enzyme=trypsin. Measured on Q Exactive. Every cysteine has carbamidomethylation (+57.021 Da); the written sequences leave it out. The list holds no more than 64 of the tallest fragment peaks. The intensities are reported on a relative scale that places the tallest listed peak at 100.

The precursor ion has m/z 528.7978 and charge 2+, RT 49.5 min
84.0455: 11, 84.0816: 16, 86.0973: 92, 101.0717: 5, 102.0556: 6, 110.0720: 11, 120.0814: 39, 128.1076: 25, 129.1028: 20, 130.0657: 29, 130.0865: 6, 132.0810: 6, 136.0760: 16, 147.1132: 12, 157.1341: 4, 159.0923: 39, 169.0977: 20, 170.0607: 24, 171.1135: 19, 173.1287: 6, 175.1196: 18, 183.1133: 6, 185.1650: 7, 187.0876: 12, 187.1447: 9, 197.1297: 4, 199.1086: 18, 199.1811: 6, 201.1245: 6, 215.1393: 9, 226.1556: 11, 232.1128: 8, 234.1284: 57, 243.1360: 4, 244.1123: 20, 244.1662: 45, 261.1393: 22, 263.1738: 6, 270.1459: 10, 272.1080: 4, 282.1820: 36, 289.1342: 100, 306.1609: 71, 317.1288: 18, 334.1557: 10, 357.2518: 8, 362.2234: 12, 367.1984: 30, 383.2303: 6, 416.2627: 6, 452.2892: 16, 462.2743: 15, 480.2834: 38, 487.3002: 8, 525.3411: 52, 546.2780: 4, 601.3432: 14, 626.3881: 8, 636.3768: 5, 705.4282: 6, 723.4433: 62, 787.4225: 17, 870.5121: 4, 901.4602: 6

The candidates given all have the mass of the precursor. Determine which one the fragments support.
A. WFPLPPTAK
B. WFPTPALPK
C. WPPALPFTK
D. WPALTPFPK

B, i.e. WFPTPALPK.

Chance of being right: 99%
Identified fragments:
| m/z | ion |
|---|---|
| 86.0973 | Imm-L/I |
| 306.1609 | a2+ |
| 723.4433 | y7+ |
| 525.3411 | y5+ |
| 244.1662 | y2+ |
| 159.0923 | Imm-W |
| 120.0814 | Imm-F |
| 480.2834 | PTPAL internal |
| 282.1820 | PAL internal |
| 367.1984 | PTPA internal |
| 129.1028 | y1-H2O+ |
| 84.0816 | Imm-K-NH3 |
| 147.1132 | y1+ |
| 362.2234 | y7++ |
| 226.1556 | y2-H2O+ |
| 334.1557 | b2+ |
| 270.1459 | TPA internal |
| 626.3881 | y6+ |
| 357.2518 | y3+ |
| 130.0865 | y1-NH3+ |
| 383.2303 | TPAL internal |
| 705.4282 | y7-H2O+ |
| 263.1738 | y5++ |
| 870.5121 | y8+ |